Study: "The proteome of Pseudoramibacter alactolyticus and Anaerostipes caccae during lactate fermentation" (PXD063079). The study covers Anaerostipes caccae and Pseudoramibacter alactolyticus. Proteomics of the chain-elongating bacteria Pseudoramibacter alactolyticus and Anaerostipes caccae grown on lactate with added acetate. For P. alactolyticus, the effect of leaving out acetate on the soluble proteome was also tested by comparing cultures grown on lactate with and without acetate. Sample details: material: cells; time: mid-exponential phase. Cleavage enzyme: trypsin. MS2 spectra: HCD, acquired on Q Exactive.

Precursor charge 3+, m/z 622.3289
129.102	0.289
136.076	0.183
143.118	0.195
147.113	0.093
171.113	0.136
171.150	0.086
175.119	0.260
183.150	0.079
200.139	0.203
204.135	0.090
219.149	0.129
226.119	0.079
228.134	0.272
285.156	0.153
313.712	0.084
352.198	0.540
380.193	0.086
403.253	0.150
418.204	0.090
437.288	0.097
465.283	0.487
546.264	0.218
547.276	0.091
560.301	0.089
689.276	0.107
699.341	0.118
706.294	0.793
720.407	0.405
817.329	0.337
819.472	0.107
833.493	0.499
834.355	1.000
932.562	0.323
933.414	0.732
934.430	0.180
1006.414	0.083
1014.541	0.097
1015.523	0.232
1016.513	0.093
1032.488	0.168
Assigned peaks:
143.118  internal GI-28
171.113  internal GI
175.119  y1
200.139  internal VQ-28
228.134  internal VQ
352.198  b3
418.204  y3
437.288  a4
465.283  b4
546.264  y4
689.276  y5-17
706.294  y5
720.407  b7
817.329  y6-17
833.493  b8
834.355  y6
932.562  b9
933.414  y7
1032.488  y8
Matches:
1. ITHIPTGIVVQC(cam)QNER: 99%
Modified residues: carbamidomethylation on C12 | Formula: C79H133N25O25S | Explained intensity: 73% | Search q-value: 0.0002 | Neutral mass: 1863.965 Da